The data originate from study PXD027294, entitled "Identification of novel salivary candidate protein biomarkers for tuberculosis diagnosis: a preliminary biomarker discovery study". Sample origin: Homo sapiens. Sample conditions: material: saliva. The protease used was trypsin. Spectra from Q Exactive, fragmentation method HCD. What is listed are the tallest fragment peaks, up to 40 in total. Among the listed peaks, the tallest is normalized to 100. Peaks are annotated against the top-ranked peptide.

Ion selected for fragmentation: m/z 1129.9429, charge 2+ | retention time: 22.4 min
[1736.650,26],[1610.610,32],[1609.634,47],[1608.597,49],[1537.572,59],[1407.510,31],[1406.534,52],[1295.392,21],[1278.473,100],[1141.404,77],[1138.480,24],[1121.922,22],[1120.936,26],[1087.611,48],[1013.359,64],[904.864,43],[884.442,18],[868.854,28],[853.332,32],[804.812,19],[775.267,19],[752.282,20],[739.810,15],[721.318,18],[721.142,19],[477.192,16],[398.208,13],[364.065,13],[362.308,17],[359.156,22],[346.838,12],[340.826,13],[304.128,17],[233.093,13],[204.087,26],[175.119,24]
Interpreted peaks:
- 175.12: y1 +R
- 752.28: y5
- 853.33: y6 +T
- 1013.36: y7 +C(cam)
- 1141.40: y8 +Q
- 1278.47: y9 +H
- 1406.53: y10 +Q
- 1537.57: y11 +M
- 1608.60: y12 +A
- 804.81: y12^2
- 1736.65: y13 +Q
- 868.85: y13^2
- 721.32: b7
- 233.09: b2-H2O
- 304.13: b3-H2O
- 1120.94: p-NH3^2
- 359.16: int(SAEA)
Sequence: YSAEAQAMQHQC(cam)TC(cam)C(cam)QER at M+1 [high, 90%]
Calculated monoisotopic mass: 2256.8769 Da | Backbone bonds with an ion: 10 of 17 | From protein: Mucin-5B (MUC5B, Q9HC84) | Species: Homo sapiens | Measured neutral mass: 2257.871 Da (M+1 peak)